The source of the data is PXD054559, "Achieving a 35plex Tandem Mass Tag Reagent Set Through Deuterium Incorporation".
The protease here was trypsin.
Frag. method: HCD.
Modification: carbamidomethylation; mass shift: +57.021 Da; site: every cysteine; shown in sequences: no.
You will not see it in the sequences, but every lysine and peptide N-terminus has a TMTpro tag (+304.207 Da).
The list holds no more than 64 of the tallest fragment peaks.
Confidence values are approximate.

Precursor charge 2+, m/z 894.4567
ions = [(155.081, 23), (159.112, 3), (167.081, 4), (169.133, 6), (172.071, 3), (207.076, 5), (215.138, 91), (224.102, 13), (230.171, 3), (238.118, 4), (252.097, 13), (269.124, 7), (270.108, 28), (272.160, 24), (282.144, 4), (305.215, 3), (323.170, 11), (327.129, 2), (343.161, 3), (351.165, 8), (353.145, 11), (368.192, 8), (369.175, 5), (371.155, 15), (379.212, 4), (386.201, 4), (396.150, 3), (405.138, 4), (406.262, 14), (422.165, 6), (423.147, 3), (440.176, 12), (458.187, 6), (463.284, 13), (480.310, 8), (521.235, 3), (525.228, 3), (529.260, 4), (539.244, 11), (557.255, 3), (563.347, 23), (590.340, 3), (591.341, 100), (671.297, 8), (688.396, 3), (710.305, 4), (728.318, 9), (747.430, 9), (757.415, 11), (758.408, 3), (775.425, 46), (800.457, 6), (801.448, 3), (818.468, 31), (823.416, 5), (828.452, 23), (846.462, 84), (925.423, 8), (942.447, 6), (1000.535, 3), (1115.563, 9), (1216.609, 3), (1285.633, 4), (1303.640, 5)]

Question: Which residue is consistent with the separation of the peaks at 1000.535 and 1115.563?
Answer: Peak-to-peak difference 115.028; matches aspartate (D), residue mass 115.027.

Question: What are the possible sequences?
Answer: TGQPSAPGDTSVNGPV
Estimated probability: 99%

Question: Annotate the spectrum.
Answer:
155.081: internal PG
172.071: internal NG
215.138: y2
269.124: internal NGP
270.108: internal PGD
272.160: y3
305.215: tag ion
368.192: y4-H2O
369.175: y4-NH3
371.155: internal PGDT
386.201: y4
406.262: b1
458.187: internal PGDTS
463.284: b2
525.228: internal PSAPGD
557.255: internal PGDTSV
563.347: a3
591.341: b3
688.396: b4
747.430: a5
757.415: b5-H2O
775.425: b5
818.468: a6
828.452: b6-H2O
846.462: b6
925.423: y10-NH3
942.447: y10
1000.535: b8
1115.563: b9
1216.609: b10
1285.633: b11-H2O
1303.640: b11

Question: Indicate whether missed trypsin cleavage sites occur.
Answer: The peptide contains none.

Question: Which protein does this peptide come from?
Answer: Serine/threonine-protein phosphatase 6 regulatory subunit 3 (PPP6R3, Q5H9R7), residues 858 to 873.